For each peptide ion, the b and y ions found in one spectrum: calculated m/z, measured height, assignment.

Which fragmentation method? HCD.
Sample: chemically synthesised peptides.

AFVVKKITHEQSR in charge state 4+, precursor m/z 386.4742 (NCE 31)
175.119	31	y1
219.113	19	b2
262.151	6	y2
318.181	3	b3
328.659	23	y5^2+
376.216	14	y9^3+
379.183	22	y6^2+
390.210	26	y3
409.239	43	y10^3+
435.725	20	y7^2+
442.261	78	y11^3+
491.284	63	y12^3+
499.773	71	y8^2+
512.819	2	b9^2+
519.252	40	y4
563.820	100	y9^2+
613.354	78	y10^2+
656.311	21	y5
662.888	9	y11^2+
757.359	41	y6
870.443	31	y7
998.538	12	y8

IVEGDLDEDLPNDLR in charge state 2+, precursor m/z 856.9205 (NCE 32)
175.119	11	y1
213.160	43	b2
288.203	73	y2
342.202	7	b3
399.224	3	b4
403.230	4	y3
514.251	13	b5
517.273	4	y4
614.326	100	y5
627.335	2	b6
727.410	66	y6
742.362	3	b7
842.437	30	y7
971.479	36	y8
986.431	4	b9
1086.506	56	y9
1199.590	31	y10
1314.617	12	y11
1371.639	43	y12
1500.681	48	y13
1599.750	4	y14

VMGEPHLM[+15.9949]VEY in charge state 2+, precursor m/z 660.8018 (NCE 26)
182.081	72	y1
231.116	17	b2
288.138	3	b3
311.124	25	y2
410.192	12	y3
417.180	6	b4
456.209	44	b8^2+
505.744	39	b9^2+
570.265	100	b10^2+
611.268	12	y10^2+
764.376	20	b7
904.423	15	y7
911.411	55	b8
1010.480	85	b9
1090.487	30	y9
1139.522	60	b10
1221.528	19	y10

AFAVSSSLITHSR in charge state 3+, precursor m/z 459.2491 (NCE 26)
175.119	3	y1
219.113	66	b2
250.632	1	y4^2+
262.151	7	y2
290.150	38	b3
307.174	2	y5^2+
363.716	4	y6^2+
389.218	3	b4
399.210	11	y3
407.233	11	y7^2+
450.749	27	y8^2+
476.250	6	b5
494.265	100	y9^2+
500.258	44	y4
543.799	55	y10^2+
579.317	93	y11^2+
613.342	35	y5
652.852	6	y12^2+
726.426	15	y6
813.458	22	y7
900.490	13	y8
987.522	28	y9

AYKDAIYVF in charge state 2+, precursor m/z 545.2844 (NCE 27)
166.086	77	y1
235.108	3	b2
265.155	41	y2
363.203	2	b3
413.211	7	b7^2+
478.230	4	b4
549.267	6	b5
662.351	38	b6
825.414	100	b7
855.461	10	y7
924.483	40	b8

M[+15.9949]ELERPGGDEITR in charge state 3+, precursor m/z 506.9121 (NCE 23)
175.119	1	y1
276.167	3	y2
277.085	15	b2
338.160	3	b5^2+
389.251	5	y3
390.169	9	b3
422.712	7	y8^2+
500.762	17	y9^2+
518.293	4	y4
519.212	1	b4
565.283	61	y10^2+
621.826	100	y11^2+
675.313	1	b5
686.347	24	y12^2+
747.363	1	y7
844.416	3	y8

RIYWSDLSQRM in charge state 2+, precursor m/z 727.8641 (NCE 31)
150.058	8	y1
306.159	3	y2
433.256	7	b3
434.218	3	y3
521.250	3	y4
619.335	7	b4
634.334	97	y5
653.339	41	b10^2+
706.367	7	b5
821.394	100	b6
836.393	7	y7
934.478	16	b7
1021.510	8	b8
1022.472	10	y8
1149.569	7	b9
1185.536	11	y9
1298.620	10	y10

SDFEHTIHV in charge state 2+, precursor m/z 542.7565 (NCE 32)
118.086	13	y1
203.066	42	b2
255.145	100	y2
303.672	32	y5^2+
350.135	21	b3
368.229	17	y3
441.727	49	y7^2+
469.277	28	y4
479.177	6	b4
484.217	31	b8^2+
499.241	33	y8^2+
606.336	63	y5
616.236	21	b5
717.284	39	b6
735.378	29	y6
830.368	31	b7
882.447	22	y7
967.427	6	b8